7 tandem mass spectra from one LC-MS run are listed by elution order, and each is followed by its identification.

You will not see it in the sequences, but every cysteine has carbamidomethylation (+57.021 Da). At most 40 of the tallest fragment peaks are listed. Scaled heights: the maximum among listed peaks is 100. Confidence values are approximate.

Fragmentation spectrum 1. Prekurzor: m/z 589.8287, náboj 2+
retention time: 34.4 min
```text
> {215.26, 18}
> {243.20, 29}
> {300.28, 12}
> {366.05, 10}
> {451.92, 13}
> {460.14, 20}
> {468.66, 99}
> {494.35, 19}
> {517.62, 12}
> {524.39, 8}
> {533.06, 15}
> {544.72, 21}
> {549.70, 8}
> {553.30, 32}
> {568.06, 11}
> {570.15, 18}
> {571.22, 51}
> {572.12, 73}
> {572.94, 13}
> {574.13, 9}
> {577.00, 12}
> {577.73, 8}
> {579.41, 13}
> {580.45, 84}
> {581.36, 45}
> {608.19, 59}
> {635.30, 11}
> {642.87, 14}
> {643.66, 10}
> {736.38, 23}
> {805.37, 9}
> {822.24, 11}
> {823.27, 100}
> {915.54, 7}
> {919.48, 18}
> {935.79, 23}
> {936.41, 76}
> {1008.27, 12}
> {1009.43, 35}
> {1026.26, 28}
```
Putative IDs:
1) LELSQNQNVK[Label:13C(6)], probability 99%
Matched peaks:
  366.05 y3
  494.35 y4
  608.19 y5
  736.38 y6
  823.27 y7
  936.41 y8
  468.66 y8^2
  243.20 b2
  571.22 b5
  1026.26 b9
  805.37 y7-18
  919.48 y8-17
  553.30 b5-18
  1009.43 b9-17
  580.45 precursor-18^2

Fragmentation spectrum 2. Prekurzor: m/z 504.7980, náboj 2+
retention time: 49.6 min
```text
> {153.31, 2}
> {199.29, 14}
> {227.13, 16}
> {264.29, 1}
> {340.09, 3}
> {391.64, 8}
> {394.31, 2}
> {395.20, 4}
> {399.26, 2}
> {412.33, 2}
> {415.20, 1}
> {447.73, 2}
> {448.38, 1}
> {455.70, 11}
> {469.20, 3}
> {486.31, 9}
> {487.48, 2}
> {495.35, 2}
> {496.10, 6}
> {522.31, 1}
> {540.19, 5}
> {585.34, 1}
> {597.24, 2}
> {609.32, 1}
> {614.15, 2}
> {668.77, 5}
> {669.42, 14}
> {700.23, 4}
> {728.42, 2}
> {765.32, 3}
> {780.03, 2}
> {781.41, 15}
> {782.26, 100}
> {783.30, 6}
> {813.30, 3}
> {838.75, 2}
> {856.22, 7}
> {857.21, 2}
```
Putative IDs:
1) LILEQMQK[Label:13C(6)], probability 99%
Matched peaks:
  412.33 y3
  540.19 y4
  669.42 y5
  782.26 y6
  391.64 y6^2
  227.13 b2
  340.09 b3
  469.20 b4
  597.24 b5
  856.22 b7
  395.20 y3-17
  765.32 y6-17
  199.29 a2
  700.23 a6
  783.30 y6 M+1
  857.21 b7 M+1

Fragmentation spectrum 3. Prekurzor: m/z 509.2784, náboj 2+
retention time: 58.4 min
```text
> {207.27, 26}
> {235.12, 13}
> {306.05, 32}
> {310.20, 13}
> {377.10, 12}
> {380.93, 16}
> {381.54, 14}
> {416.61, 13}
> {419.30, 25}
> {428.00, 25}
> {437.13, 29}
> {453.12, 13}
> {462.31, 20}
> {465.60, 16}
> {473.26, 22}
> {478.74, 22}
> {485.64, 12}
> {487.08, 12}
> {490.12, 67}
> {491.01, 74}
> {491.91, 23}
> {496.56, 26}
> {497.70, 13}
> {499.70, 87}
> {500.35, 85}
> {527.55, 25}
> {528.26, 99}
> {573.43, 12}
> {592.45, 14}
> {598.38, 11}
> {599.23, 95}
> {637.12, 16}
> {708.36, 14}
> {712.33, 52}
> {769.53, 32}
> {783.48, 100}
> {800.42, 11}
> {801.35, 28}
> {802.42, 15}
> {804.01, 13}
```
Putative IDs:
1) AYALAFAER[Label:13C(6)], probability 99%
Matched peaks:
  310.20 y2
  380.93 y3
  528.26 y4
  599.23 y5
  712.33 y6
  783.48 y7
  235.12 b2
  306.05 b3
  419.30 b4
  490.12 b5
  637.12 b6
  708.36 b7
  500.35 precursor-18^2

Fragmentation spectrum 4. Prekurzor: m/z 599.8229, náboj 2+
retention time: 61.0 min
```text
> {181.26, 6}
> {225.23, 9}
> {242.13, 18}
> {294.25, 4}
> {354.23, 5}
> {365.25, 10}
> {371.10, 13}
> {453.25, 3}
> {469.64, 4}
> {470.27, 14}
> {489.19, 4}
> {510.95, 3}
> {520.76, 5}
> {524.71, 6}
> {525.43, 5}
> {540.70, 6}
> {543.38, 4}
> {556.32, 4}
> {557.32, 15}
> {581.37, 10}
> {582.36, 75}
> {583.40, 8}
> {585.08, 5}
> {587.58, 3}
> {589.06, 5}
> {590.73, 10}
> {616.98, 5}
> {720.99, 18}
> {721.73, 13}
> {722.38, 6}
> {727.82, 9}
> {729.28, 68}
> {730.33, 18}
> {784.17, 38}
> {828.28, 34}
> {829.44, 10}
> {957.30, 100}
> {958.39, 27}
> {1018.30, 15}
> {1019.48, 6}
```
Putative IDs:
1) LQEVFGCAIR[Label:13C(6)], probability 99%
Matched peaks:
  181.26 y1
  294.25 y2
  365.25 y3
  525.43 y4
  582.36 y5
  729.28 y6
  828.28 y7
  957.30 y8
  543.38 y9^2
  242.13 b2
  371.10 b3
  470.27 b4
  1018.30 b9
  225.23 b2-17
  354.23 b3-17
  453.25 b4-17
  590.73 precursor-18^2
  583.40 y5 M+1
  730.33 y6 M+1
  829.44 y7 M+1
  958.39 y8 M+1
  1019.48 b9 M+1

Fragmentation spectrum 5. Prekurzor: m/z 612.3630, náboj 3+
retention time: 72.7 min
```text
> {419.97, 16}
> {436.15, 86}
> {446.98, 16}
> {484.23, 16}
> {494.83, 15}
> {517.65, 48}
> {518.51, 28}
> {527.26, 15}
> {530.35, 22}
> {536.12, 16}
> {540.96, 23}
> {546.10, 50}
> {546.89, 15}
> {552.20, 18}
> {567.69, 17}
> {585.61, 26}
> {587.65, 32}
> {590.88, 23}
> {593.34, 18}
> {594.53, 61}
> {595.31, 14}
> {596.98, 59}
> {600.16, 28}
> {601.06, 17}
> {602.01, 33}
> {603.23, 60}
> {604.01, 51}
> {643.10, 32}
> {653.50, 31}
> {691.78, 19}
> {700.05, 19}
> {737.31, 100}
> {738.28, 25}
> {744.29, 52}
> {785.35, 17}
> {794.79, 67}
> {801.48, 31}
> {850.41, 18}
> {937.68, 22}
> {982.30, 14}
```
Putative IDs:
1) LK[Label:13C(6)]GPQITGPSLEGDLGLK[Label:13C(6)], probability 99%
Matched peaks:
  436.15 y4
  737.31 y7
  850.41 y8
  517.65 y10^2
  546.10 y11^2
  596.98 y12^2
  653.50 y13^2
  794.79 y16^2
  530.35 b5
  744.29 b7
  801.48 b8
  484.23 b10-18^2
  540.96 b11-18^2
  643.10 b13^2 or b6
  785.35 b16^2 or y16-18^2
  738.28 y7 M+1

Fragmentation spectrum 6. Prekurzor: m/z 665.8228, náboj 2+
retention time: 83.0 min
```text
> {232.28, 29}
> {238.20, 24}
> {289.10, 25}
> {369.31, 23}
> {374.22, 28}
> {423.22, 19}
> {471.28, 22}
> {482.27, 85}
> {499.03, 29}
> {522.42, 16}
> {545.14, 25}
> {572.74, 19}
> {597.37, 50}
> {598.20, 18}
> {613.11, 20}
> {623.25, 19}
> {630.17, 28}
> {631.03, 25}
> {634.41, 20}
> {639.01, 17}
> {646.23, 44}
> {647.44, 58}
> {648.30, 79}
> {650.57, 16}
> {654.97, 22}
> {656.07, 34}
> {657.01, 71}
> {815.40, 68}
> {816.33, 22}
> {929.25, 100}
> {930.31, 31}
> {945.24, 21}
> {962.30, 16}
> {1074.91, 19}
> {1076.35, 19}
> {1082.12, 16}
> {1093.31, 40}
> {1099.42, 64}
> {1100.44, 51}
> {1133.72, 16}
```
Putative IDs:
1) ACGLNFADLMGR[Label:13C(6)], probability 99%
Matched peaks:
  238.20 y2
  369.31 y3
  482.27 y4
  597.37 y5
  815.40 y7
  929.25 y8
  1099.42 y10
  630.17 y11^2
  232.28 b2
  289.10 b3
  962.30 b9
  1093.31 b10
  499.03 b5-17
  646.23 b6-17
  1076.35 b10-17
  374.22 a4
  657.01 precursor-18^2
  598.20 y5 M+1
  816.33 y7 M+1
  930.31 y8 M+1
  1100.44 y10 M+1

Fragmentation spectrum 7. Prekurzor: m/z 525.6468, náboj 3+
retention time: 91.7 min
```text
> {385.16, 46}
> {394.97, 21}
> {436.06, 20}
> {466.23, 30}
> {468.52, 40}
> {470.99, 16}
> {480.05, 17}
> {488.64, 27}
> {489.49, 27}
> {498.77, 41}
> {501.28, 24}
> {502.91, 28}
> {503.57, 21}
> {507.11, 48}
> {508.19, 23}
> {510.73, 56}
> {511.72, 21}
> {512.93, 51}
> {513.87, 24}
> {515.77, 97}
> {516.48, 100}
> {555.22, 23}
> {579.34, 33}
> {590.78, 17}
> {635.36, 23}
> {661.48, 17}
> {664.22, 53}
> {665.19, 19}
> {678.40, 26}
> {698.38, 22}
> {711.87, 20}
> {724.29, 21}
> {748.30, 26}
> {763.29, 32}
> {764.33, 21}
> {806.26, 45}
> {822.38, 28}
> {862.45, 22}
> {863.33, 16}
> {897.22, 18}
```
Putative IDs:
1) LASQANIAQVLAELK[Label:13C(6)], probability 90%
Matched peaks:
  466.23 y4
  579.34 y5
  678.40 y6
  806.26 y7
  698.38 b7
  385.16 b8^2
  498.77 b10^2
  555.22 b11^2
  590.78 b12^2
  711.87 b14^2

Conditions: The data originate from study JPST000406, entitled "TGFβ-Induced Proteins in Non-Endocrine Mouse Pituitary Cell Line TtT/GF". This one is from Mus musculus. TtT/GF cells SILAC-labelled (light Arg/Lys vs 13C6 Arg/Lys); vehicle (light) mixed with TGFβ or SB431542 (heavy) samples; proteins fractionated into about 24 fractions; LC-MS/MS on LTQ Orbitrap. The peptides result from digestion with trypsin. Spectra from LTQ Orbitrap. Fragment tolerance: 0.5 m/z.